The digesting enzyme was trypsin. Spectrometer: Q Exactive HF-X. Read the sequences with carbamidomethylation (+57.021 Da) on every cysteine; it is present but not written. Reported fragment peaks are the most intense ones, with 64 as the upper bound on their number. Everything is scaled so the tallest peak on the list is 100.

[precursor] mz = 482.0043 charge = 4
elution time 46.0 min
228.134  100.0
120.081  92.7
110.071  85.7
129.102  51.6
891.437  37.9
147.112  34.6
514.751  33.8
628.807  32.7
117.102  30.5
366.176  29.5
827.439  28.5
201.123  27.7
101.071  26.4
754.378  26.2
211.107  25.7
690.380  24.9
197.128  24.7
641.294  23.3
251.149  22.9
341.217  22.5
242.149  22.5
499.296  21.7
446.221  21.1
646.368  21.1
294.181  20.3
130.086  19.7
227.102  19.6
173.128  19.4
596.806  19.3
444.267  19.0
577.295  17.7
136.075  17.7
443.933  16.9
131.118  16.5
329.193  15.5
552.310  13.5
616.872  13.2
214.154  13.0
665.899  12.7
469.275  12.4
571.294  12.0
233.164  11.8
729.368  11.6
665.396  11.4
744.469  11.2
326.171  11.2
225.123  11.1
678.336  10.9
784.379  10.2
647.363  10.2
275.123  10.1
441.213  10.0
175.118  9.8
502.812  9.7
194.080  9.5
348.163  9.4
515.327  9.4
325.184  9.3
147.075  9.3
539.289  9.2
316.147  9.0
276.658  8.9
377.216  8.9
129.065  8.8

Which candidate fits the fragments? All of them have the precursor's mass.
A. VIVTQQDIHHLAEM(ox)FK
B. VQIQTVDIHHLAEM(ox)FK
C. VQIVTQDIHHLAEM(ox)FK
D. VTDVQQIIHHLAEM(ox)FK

VQIQTVDIHHLAEM(ox)FK, choice B.

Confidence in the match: 0.99
Ion assignments: y1 147.112, y2 294.181, y3 441.213, y5 641.294, y6 754.378, y7 891.437, y7++ 446.221, y8++ 514.751, y9++ 571.294, y10++ 628.807, y11++ 678.336, b2 228.134, b3 341.217, b4 469.275, y1-H2O 129.102, y1-NH3 130.086, y3-CH4SO 377.216, y5-CH4SO 577.295, y6-CH4SO 690.380, y7-CH4SO 827.439, y10-CH4SO++ 596.806, y13-NH3++ 784.379, b2-NH3 211.107, b5-H2O 552.310, int(TV-CO) 173.128, int(TV) 201.123, int(QI-CO) 214.154, int(QI) 242.149, int(IH) 251.149, int(HH) 275.123, int(TVD) 316.147, int(DIH) 366.176, Imm-Q 101.071, Imm-H 110.071, Imm-F 120.081